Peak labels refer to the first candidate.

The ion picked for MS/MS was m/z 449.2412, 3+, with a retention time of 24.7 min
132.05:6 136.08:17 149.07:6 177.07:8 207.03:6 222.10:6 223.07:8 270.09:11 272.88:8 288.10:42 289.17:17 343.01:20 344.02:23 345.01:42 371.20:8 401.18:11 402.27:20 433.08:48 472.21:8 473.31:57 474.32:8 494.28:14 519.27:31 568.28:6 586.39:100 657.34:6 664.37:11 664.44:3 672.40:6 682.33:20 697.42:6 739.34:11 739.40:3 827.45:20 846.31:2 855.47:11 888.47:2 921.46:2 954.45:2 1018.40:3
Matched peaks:
mz,ion
136.08,imm. Y
371.20,y3-17
494.28,b4
519.27,y4
664.37,b6
682.33,y5
739.34,y6
827.45,b7
Leading candidate: KAFFLGYMVNR
Est. probability: 0.90
Formula: C64H96N16O14S
Error: +0.4 ppm
Intensity explained: 21%
Backbone bonds with an ion: 4 of 10

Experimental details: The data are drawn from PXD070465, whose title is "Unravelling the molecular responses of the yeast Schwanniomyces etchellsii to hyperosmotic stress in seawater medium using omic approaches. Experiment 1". Sample conditions: organism: Schwanniomyces etchellsii; strain: CECT 11406; material: yeast cells. Digestion was done with trypsin. Note that the instrument was TripleTOF 6600+.